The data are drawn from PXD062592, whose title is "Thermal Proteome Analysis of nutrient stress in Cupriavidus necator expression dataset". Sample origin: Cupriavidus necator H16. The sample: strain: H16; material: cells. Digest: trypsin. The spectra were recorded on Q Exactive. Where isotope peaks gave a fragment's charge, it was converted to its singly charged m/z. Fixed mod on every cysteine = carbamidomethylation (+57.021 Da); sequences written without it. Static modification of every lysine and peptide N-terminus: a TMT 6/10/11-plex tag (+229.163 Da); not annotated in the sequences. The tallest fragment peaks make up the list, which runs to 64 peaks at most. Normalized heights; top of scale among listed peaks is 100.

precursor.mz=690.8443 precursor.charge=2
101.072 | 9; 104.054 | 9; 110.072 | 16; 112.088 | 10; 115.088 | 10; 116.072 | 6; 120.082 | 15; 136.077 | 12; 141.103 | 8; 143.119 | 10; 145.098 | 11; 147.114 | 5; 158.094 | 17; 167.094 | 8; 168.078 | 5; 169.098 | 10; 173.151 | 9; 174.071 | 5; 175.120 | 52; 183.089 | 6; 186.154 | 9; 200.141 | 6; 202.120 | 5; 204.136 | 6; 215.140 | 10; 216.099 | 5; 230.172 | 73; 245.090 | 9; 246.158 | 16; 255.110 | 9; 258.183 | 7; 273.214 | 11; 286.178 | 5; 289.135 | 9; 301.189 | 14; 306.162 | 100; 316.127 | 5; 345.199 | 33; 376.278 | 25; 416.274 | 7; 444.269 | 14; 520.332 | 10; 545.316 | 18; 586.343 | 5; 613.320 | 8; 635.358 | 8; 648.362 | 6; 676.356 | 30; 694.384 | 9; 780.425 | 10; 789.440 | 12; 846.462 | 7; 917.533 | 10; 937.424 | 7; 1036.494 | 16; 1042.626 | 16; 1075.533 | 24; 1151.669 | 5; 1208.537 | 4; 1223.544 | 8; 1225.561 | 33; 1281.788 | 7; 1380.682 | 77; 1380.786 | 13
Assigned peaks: 175.120 = y(1); 306.162 = y(2); 937.424 = y(8); 1036.494 = y(9); 345.199 = b(1); 444.269 = b(2); 545.316 = b(3); 676.356 = b(4); 789.440 = b(5); 846.462 = b(6); 1075.533 = b(8); 158.094 = y(1)-NH3; 289.135 = y(2)-NH3; 416.274 = a(2); 648.362 = a(4); 1380.682 = parent; 104.054 = immonium M; 112.088 = immonium R-NH3; 230.172 = tag ion
Suggested sequence: DVTMIGNDMR 99%
Monoisotopic mass: 1379.6740 Da; Precursor error: +0.0 ppm; Cleavages seen: 8 of 9; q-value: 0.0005; Precursor neutral mass: 1379.674 Da